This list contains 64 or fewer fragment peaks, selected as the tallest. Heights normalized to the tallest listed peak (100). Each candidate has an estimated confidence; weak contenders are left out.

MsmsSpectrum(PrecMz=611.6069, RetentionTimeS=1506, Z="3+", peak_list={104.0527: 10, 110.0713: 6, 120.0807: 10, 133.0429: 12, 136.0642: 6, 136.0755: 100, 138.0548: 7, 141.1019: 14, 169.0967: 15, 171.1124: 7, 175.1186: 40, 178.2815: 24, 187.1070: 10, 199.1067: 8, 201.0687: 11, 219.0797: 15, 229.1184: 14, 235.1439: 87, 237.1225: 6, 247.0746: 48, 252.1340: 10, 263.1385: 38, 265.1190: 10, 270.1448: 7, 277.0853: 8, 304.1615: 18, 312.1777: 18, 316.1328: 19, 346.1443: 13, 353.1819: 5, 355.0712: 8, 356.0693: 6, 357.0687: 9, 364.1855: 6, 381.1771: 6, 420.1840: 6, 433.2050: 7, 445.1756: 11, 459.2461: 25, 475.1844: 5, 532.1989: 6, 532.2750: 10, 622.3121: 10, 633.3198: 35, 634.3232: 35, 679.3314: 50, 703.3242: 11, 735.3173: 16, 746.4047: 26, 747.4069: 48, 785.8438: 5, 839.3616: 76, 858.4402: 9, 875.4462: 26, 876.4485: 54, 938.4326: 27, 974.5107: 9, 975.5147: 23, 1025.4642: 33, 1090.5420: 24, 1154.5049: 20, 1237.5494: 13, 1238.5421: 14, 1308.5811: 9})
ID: VYTPAM(ox)ESVC(cam)GYFHR
Confidence in the match: 0.98
Mods: oxidation on M6 and carbamidomethylation on C10 | Mass error: -1.8 ppm | Explained intensity: 61% | Bond coverage: 11 of 14 | Protein's organism: Homo sapiens | Neutral mass: 1831.799 Da | Peptide ends: one end was not made by the enzyme | Stretches of unproven order: V1-Y2, P4-A5, M6-E7
Ions assigned:
ion	m/z
y1	175.12
y2	312.18
y3	459.25
y4	622.31
y5	679.33
y6	839.36
y6++	420.18
y7	938.43
y8	1025.46
y12++	735.32
y13++	785.84
b2	263.14
b3	364.19
b5	532.28
y10-CH4SO	1237.55
y11-CH4SO	1308.58
y12-CH4SO++	703.32
a2	235.14
internal PA-CO	141.10
internal PA	169.10
internal TP-CO	171.11
internal SV	187.11
internal TP	199.11
internal AM(ox)	219.08
internal YT-CO	237.12
internal TPA-H2O	252.13
internal YT	265.12
internal TPA	270.14
internal M(ox)E	277.09
internal PAM(ox)	316.13
internal YTPA	433.21
internal PAM(ox)E	445.18
M immonium	104.05
H immonium	110.07
F immonium	120.08
C(cam) immonium	133.04
Y immonium	136.08
y10-CH4SO iso1	1238.54

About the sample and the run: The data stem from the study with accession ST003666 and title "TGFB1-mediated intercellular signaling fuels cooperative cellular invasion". The biological material was derived from Homo sapiens. Conditions of this sample: material: conditioned medium; strain: follower subpopulation. Peptides were generated by digestion with trypsin. Mass spectrometer Thermo Orbitrap Fusion Lumos Tribrid, fragmentation HCD.